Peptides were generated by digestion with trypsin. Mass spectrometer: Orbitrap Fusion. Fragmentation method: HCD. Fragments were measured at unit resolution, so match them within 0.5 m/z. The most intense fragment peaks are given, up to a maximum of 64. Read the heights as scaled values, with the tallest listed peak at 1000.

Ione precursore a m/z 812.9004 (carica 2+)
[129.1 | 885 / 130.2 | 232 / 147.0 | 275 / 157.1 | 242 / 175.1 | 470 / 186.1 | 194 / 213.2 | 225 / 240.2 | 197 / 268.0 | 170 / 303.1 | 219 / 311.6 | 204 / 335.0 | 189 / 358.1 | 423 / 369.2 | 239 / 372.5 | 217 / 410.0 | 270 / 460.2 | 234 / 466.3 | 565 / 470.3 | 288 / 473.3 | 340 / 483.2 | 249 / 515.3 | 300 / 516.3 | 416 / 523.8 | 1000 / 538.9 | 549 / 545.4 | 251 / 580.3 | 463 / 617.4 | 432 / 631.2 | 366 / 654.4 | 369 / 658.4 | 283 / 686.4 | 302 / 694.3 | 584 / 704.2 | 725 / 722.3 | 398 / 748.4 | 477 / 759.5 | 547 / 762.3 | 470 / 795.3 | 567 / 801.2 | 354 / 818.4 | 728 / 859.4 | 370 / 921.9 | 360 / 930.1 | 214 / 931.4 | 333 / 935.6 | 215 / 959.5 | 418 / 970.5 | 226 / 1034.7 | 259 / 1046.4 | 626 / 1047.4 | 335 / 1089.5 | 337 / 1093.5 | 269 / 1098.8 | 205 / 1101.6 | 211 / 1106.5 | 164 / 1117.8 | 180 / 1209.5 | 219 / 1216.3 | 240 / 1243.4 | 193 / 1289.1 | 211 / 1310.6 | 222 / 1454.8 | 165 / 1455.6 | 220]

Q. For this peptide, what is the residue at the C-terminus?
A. R (arginine).

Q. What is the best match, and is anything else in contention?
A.
* VASGC[Trioxidation]LDINSSVKGAR 0.90

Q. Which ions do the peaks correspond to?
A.
y10 2+ 523.8
y8 818.4
y7 704.2
y10 1046.4
b7 694.3
b5 or y9 2+ 466.3
y1 175.1
y11 2+ 580.3
y6 617.4
y10 isotope 1047.4
y9 931.4
y8 2+ 410.0
y1-H2O 157.1
y12 1310.6
y3 303.1
b3-H2O 240.2
y14 1454.8

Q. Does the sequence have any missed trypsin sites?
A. 1, on the C-terminal side of K13.